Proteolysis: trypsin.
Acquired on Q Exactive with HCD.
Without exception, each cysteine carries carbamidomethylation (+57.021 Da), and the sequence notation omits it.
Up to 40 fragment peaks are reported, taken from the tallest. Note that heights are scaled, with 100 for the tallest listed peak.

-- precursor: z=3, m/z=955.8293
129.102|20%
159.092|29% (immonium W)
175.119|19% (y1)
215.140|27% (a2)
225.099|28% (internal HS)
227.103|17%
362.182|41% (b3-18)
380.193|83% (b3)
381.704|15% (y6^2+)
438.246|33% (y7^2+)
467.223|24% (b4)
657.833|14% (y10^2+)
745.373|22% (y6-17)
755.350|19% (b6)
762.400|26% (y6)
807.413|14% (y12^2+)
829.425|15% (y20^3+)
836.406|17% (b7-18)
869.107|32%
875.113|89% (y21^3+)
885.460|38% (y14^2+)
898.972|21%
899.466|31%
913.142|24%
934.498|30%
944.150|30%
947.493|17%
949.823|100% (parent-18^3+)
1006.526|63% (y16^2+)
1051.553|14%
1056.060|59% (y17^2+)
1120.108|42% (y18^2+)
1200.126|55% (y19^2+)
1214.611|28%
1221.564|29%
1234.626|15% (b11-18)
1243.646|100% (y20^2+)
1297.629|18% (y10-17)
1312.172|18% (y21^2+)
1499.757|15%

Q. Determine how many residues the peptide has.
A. 23 residues long.

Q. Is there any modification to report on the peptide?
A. Negative.

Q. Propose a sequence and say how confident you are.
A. EIHSCKVLEGVWIFYELPNYRGR - confident